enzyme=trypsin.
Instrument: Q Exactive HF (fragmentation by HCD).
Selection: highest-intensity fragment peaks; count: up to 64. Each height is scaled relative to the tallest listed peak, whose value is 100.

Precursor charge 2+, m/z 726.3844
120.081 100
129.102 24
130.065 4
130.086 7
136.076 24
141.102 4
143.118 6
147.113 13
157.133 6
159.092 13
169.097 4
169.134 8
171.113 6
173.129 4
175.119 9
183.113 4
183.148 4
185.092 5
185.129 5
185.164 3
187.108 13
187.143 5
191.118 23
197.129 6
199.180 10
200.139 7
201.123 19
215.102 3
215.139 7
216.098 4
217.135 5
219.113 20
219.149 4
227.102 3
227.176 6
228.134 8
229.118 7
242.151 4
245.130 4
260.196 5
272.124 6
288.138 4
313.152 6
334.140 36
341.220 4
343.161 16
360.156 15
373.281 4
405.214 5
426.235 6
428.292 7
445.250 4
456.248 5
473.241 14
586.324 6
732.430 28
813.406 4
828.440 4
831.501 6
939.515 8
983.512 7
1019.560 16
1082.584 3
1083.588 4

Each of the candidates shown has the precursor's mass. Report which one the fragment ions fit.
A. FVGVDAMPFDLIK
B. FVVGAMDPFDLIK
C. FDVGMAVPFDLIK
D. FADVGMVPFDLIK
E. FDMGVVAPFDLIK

FADVGMVPFDLIK, candidate D. Matches (b and y ions) = 4 for A, 4 for B, 5 for C, 8 for D and 4 for E.

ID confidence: very high
Interpreted peaks: 120.081 (imm(F)), 129.102 (y1-H2O), 130.086 (y1-NH3), 147.113 (y1), 169.134 (internal-VP-CO), 187.108 (internal-DV-CO), 191.118 (a2), 197.129 (internal-VP), 199.180 (internal-LI-CO), 215.102 (internal-DV), 217.135 (internal-PF-CO), 219.113 (b2), 227.176 (internal-LI), 245.130 (internal-PF), 260.196 (y2), 272.124 (internal-DVG), 288.138 (internal-VGM), 334.140 (b3), 360.156 (internal-PFD), 373.281 (y3), 473.241 (internal-PFDL), 586.324 (internal-PFDLI), 732.430 (y6), 831.501 (y7), 1019.560 (y9)
Probably co-isolated: DINLLVPSGALVAVVGHVGC(cam)GK [z=3] - 229.118 (b2), 343.161 (b3), 456.248 (b4), 813.406 (y8), 983.512 (y10), 1082.584 (y11)